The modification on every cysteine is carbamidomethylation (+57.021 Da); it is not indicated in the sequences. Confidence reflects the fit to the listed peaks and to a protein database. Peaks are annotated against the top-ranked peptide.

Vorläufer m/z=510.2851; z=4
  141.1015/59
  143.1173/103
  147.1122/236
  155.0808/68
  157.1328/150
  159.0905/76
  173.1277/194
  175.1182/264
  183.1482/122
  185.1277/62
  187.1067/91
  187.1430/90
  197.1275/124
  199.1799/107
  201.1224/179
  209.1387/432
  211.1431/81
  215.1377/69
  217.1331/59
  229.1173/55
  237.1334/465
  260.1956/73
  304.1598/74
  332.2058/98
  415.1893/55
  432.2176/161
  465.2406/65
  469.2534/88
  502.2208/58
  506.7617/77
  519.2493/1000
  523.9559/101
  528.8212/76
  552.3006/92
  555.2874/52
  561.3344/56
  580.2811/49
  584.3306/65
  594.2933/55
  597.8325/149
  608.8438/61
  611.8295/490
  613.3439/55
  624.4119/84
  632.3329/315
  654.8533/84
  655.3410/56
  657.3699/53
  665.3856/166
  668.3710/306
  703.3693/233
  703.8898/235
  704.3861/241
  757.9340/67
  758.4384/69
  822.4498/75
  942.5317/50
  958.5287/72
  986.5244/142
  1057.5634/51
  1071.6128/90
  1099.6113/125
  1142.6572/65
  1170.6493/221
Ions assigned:
- 157.1328: internal IA-CO
- 173.1277: internal IS-CO
- 175.1182: y(1)+
- 183.1482: internal PL-CO
- 185.1277: internal IA
- 201.1224: internal IS
- 209.1387: a(2)+
- 211.1431: internal PL
- 229.1173: internal LD
- 237.1334: b(2)+
- 304.1598: y(2)+
- 332.2058: b(3)-H2O+
- 415.1893: y(3)-NH3+
- 432.2176: y(3)+
- 465.2406: b(4)+
- 502.2208: y(4)-NH3+
- 506.7617: b(8)++
- 519.2493: y(4)+
- 555.2874: b(9)++
- 611.8295: b(10)++
- 632.3329: y(5)+
- 668.3710: b(11)++
- 703.3693: y(6)+
- 703.8898: b(12)++
- 704.3861: b(12)++ isotope
Plausible peptides:
#1 HVLDEYVRPLIAISQER [strong, 90%]
Chemical formula: C91H148N26O27; Theoretical neutral mass: 2037.1007 Da; Error: +5.2 ppm; Share of listed intensity explained: 61%; Observed mass: 2037.111 Da

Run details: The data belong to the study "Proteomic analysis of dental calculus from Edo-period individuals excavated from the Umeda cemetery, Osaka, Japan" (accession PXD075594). Conditions of this sample: organism: Homo sapiens; material: dental calculus (archaeological). Proteins were subjected to digestion with trypsin. Fragmentation was carried out by HCD, with Q Exactive Plus as the instrument.